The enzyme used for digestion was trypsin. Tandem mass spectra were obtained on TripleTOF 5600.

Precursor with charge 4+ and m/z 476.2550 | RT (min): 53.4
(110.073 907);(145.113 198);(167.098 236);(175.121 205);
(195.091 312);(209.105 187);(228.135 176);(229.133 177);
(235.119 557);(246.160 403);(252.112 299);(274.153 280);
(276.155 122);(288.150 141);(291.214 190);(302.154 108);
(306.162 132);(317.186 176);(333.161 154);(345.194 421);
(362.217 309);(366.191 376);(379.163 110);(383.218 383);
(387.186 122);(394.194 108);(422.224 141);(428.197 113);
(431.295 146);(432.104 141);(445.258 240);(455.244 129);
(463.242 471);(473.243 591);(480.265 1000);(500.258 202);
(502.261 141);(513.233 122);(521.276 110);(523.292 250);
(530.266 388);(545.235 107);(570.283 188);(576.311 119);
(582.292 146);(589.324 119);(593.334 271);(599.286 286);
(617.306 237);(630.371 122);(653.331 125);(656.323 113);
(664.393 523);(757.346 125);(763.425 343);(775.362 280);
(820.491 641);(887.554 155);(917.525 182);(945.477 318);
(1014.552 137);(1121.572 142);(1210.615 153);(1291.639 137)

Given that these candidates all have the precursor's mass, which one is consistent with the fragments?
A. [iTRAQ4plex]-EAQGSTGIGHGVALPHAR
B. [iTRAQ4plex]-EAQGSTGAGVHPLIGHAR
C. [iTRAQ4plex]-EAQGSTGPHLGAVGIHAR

Pick A, [iTRAQ4plex]-EAQGSTGIGHGVALPHAR. Match counts for b and y ions: 15 for A, 10 for B and 10 for C.

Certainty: very high, 99%
Peak identities: [(110.07, "imm H"), (175.12, "y1"), (209.11, "HA internal"), (228.14, "GIG internal"), (229.13, "y2-NH3"), (235.12, "PH internal"), (246.16, "y2"), (252.11, "GHG internal"), (274.15, "b1"), (345.19, "b2"), (366.19, "y3-NH3"), (383.22, "y3"), (445.26, "a3"), (455.24, "b3-H2O"), (463.24, "y4-NH3"), (473.24, "b3"), (480.27, "y4"), (513.23, "b4-NH3"), (530.27, "b4"), (570.28, "b11++"), (599.29, "b5-H2O"), (617.31, "b5"), (664.39, "y6"), (757.35, "b7-H2O"), (775.36, "b7"), (820.49, "y8"), (945.48, "b9"), (1014.55, "y10"), (1291.64, "b13-H2O")]